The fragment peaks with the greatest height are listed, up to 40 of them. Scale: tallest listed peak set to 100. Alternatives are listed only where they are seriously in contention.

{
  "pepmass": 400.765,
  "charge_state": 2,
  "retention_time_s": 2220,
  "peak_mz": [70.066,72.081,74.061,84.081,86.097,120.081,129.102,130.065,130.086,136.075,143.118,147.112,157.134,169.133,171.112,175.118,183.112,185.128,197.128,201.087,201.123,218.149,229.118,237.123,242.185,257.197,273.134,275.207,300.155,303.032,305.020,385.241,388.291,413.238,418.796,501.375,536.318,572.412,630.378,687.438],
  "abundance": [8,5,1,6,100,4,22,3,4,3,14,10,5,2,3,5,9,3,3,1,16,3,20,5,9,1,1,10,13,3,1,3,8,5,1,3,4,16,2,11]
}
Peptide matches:
1. LDAILKK: medium, 80%
2. DLALLKK: very low, 15%
Another sequence also explains some of the peaks.
Explained peaks under the best match: Imm-L/I = 86.10 | y1-18 = 129.10 | b2 = 229.12 | y5 = 572.41 | a2 = 201.12 | b3 = 300.16 | y6 = 687.44 | y2 = 275.21 | y1 = 147.11 | internal-LK = 242.19 | y3 = 388.29 | Imm-K-17 = 84.08 | internal-AI-28 = 157.13 | b4 = 413.24 | y1-17 = 130.09 | internal-AI = 185.13 | y4 = 501.38 | a4 = 385.24 | y2-18 = 257.20

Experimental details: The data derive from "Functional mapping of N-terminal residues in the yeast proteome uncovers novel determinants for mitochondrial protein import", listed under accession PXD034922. Sampled organism(s): Saccharomyces cerevisiae. The study tests whether N-terminal acetyltransferases NatA, NatB and NatC bind translating ribosomes that make specific sets of proteins, especially mitochondrial precursors for NatC. Protein A-tagged catalytic subunits (Ard1p, Nat3p, Mak3p) were immunoprecipitated by selective translating ribosome affinity purification, with an untagged strain as control. Co-purified proteins were identified by label-free LC-MS/MS in two independent experiments. Recorded for this sample: strain: BY4741; material: cells; genotype: ARD1-protein A tagged; treatment: bait Ard1p (NatA); extract: IgG affinity purification of translating ribosomes (sel-TRAP). Peptides were produced with trypsin as the protease. Spectra were recorded on Q Exactive using HCD fragmentation.